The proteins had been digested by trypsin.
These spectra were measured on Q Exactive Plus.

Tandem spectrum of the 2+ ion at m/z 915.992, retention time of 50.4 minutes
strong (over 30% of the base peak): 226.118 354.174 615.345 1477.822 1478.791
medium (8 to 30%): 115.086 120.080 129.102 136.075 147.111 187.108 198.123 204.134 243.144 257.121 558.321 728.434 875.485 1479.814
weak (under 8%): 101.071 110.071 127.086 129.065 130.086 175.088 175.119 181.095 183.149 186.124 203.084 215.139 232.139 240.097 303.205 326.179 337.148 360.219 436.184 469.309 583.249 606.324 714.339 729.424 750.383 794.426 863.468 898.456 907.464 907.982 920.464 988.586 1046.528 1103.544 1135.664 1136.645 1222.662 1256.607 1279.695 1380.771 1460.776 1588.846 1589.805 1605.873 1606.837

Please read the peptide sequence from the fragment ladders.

From precursor m/z 915.992 and charge 2+, the neutral mass comes to 1829.969 Da.

From the C-terminus, the y series, with water plus one proton (19.018) as its origin:
y1 147.111: +128.093 = K
y2 204.134: +57.023 = G
y3 303.205: +99.071 = V
y4 360.219: +57.014 = G
y6 558.321: +198.102 = a gap that fits P + T (order open)
y7 615.345: +57.024 = G
y8 728.434: +113.089 = L/I
y9 875.485: +147.051 = F
y10 988.586: +113.101 = L/I
y11 1135.664: +147.078 = F
y ion 1380.771: +245.107 = an unresolved gap
y ion 1477.822: +97.051 = P
y ion 1605.873: +128.051 = Q
From the last y ion up to MH+: 225.10 = a gap that fits P + Q (order open)

b ladder from the N-terminus, baseline proton = 1.007:
b2 226.118: +225.111 = a gap that fits P + Q (order open)
b3 354.174: +128.056 = Q
b ion 1103.544: +749.370 = an unresolved gap

Partial sequence: {225.111}QP{245.107}FLFLG{198.102}GVGK. I and L are not distinguished.

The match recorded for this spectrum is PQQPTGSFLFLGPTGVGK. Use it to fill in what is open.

225.111: PQ, 225.111 by calculation
245.107: TGS, 245.101 by calculation
198.102: PT, 198.100 by calculation
Its calculated mass is 1829.968 Da, and the precursor gives 1829.969.

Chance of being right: 0.99
Peak assignments:
101.071: Q immonium
120.080: F immonium
129.102: y1-H2O
130.086: y1-NH3
147.111: y1
186.124: y2-H2O
187.108: y2-NH3
198.123: a2
204.134: y2
226.118: b2
303.205: y3
326.179: a3
337.148: b3-NH3
354.174: b3
360.219: y4
558.321: y6
615.345: y7
728.434: y8
794.426: y16-H2O++
875.485: y9
907.464: p-NH3++
988.586: y10
1103.544: b10
1135.664: y11
1222.662: y12
1256.607: b12-NH3
1279.695: y13
1380.771: y14
1460.776: y15-NH3
1477.822: y15
1588.846: y16-NH3
1605.873: y16